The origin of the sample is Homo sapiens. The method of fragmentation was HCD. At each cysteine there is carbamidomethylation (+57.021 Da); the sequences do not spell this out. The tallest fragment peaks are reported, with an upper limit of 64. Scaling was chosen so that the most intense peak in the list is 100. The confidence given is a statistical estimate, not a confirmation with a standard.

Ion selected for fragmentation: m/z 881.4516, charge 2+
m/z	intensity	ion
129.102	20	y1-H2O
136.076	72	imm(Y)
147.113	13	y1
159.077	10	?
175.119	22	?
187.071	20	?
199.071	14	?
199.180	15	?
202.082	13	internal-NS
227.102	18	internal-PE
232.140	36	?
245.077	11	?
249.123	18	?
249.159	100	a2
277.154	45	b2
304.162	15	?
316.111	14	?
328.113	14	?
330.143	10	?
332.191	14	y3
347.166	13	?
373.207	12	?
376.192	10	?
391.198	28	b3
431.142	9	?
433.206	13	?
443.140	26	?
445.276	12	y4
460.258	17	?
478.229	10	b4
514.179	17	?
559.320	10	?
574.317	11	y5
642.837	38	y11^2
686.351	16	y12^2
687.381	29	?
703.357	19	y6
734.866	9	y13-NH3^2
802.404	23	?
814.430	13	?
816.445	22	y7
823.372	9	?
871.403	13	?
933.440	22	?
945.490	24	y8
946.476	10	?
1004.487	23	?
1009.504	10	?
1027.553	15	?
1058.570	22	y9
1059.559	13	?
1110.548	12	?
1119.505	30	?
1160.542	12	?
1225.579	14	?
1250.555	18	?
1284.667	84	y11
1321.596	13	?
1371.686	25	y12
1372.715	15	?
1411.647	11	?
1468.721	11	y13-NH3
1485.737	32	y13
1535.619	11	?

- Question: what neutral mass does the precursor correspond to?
  1760.889 Da, the result of (m/z minus 1.00728) times 2.

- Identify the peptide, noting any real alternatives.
  YINSPELELEELNAK
Confidence in the match: high
Also possible: none close

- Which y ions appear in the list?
  y1, y3, y4, y5, y6, y7, y8, y9, y11, y12 and y13.

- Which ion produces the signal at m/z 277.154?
  At m/z 277.154 the ion is b2, which denotes the first 2 residues (YI), charge 1+.

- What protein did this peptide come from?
  [Pyruvate dehydrogenase (acetyl-transferring)] kinase isozyme 1, mitochondrial (PDK1, Q15118), residues 244 to 258.

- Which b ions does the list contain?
  b2, b3 and b4.